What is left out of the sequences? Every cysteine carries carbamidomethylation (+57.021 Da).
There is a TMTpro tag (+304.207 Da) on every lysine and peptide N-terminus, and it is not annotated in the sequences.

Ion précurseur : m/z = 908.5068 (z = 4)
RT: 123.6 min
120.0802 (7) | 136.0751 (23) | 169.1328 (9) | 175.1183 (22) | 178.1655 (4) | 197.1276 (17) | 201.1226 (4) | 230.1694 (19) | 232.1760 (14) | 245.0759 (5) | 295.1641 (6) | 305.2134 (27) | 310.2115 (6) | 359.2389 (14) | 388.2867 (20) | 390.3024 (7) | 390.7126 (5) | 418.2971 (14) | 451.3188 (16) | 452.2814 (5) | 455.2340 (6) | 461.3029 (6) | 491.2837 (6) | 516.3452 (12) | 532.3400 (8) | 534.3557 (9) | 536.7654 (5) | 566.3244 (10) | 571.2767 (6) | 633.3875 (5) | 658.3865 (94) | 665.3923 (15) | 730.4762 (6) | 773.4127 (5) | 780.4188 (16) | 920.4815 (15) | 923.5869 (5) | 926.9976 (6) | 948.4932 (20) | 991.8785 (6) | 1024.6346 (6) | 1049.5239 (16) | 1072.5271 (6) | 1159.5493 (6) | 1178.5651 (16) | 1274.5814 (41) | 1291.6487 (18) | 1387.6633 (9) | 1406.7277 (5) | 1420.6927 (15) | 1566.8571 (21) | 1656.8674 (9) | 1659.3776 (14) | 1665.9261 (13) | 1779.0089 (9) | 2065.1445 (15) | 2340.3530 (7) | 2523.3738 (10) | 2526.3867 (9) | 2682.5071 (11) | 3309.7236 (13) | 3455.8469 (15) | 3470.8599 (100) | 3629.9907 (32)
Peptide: LNTAEDAKDVIKEIEEFDGLEALR (confidence 99%)
Mods: only the fixed ones
Chemical formula: C142[13C]21H267N33[15N]6O52
Calculated monoisotopic mass: 3629.9974 Da
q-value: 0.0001
Protein match: Ran GTPase-activating protein 1 (Rangap1, P46061)
Species: Mus musculus
Residues whose order the peaks leave open: A4-D6, A7-D9, G19-E21, A22-L23
Assigned peaks:
120.0802 (7) [imm F] | 136.0751 (23) [?] | 169.1328 (9) [?] | 175.1183 (22) [y1] | 178.1655 (4) [?] | 197.1276 (17) [?] | 201.1226 (4) [?] | 230.1694 (19) [?] | 232.1760 (14) [?] | 245.0759 (5) [?] | 295.1641 (6) [?] | 305.2134 (27) [tag ion] | 310.2115 (6) [?] | 359.2389 (14) [y3] | 388.2867 (20) [?] | 390.3024 (7) [a1] | 390.7126 (5) [?] | 418.2971 (14) [b1] | 451.3188 (16) [?] | 452.2814 (5) [?] | 455.2340 (6) [?] | 461.3029 (6) [?] | 491.2837 (6) [?] | 516.3452 (12) [?] | 532.3400 (8) [b2] | 534.3557 (9) [?] | 536.7654 (5) [?] | 566.3244 (10) [?] | 571.2767 (6) [?] | 633.3875 (5) [b3] | 658.3865 (94) [y6] | 665.3923 (15) [?] | 730.4762 (6) [?] | 773.4127 (5) [y7] | 780.4188 (16) [?] | 920.4815 (15) [y8] | 923.5869 (5) [?] | 926.9976 (6) [y13 2+] | 948.4932 (20) [b6] | 991.8785 (6) [b18 3+] | 1024.6346 (6) [?] | 1049.5239 (16) [y9] | 1072.5271 (6) [?] | 1159.5493 (6) [?] | 1178.5651 (16) [y10] | 1274.5814 (41) [?] | 1291.6487 (18) [y11] | 1387.6633 (9) [?] | 1406.7277 (5) [?] | 1420.6927 (15) [y12] | 1566.8571 (21) [b9] | 1656.8674 (9) [?] | 1659.3776 (14) [?] | 1665.9261 (13) [b10] | 1779.0089 (9) [b11] | 2065.1445 (15) [y15] | 2340.3530 (7) [b13] | 2523.3738 (10) [?] | 2526.3867 (9) [?] | 2682.5071 (11) [?] | 3309.7236 (13) [?] | 3455.8469 (15) [?] | 3470.8599 (100) [?] | 3629.9907 (32) [?]

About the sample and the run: This one is from Mus musculus. Recorded for this sample: material: chondrocytes; extract: total protein (unenriched); fraction: 11. The digest was prepared with trypsin. Instrument: Orbitrap Fusion Lumos.